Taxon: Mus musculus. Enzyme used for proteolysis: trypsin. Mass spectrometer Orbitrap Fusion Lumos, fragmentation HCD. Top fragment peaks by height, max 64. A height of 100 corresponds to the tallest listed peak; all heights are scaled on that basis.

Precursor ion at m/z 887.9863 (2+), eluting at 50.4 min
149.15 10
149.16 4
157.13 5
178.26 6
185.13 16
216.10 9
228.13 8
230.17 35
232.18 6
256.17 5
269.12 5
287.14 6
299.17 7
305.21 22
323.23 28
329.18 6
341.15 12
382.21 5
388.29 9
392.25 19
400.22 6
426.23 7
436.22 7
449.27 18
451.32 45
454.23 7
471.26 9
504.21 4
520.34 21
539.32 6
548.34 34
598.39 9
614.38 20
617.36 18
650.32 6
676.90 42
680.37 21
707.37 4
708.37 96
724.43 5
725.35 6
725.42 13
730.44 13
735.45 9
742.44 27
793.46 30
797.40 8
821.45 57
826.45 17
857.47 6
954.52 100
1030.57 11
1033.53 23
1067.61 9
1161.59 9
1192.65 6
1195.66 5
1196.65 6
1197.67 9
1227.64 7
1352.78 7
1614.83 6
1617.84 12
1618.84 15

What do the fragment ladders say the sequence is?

The neutral mass calculated from the precursor m/z 887.9863 and charge 2+ is 1773.958 Da.

y ladder (C-terminus first), start = water + proton (19.018):
y1 451.32: +432.30 = K(+304.21)
y2 614.38: +163.06 = Y
y3 742.44: +128.06 = Q
y4 857.47: +115.03 = D
y5 954.52: +97.05 = P
y6 1067.61: +113.09 = L/I
y7 1227.64: +160.03 = C(+57.02)
Intact peptide (MH+) less the final y ion: 547.33 = a gap that fits G + W, or R + S, after taking off the terminal +304.21 (order open)

We read the b series from the N-terminus, starting from a proton (1.007):
b1 392.25: +391.24 = S with the terminal +304.21
b2 449.27: +57.02 = G
b3 548.34: +99.07 = V
b4 708.37: +160.03 = C(+57.02)
b5 821.45: +113.08 = L/I
b7 1033.53: +212.08 = a gap that fits D + P (order open)
b8 1161.59: +128.06 = Q
Mass difference, last b ion to MH+ minus H2O: 595.36 = a gap that fits K(+304.21) + Y (order open)

Result: [+304.2071]-SGVC[+57.0215]IPDQYK[+304.2071], 1773.958 Da (calculated). Caveat: nothing in these steps tells L from I.

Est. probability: 99%
Fragment annotation: 305.21 is intact tag, 341.15 is internal PDQ, 392.25 is b1, 449.27 is b2, 451.32 is y1, 454.23 is internal IPDQ, 504.21 is internal PDQY, 520.34 is a3, 548.34 is b3, 614.38 is y2, 680.37 is a4, 708.37 is b4, 724.43 is y3-H2O, 725.42 is y3-NH3, 742.44 is y3, 793.46 is a5, 821.45 is b5, 857.47 is y4, 954.52 is y5, 1033.53 is b7, 1067.61 is y6, 1161.59 is b8, 1227.64 is y7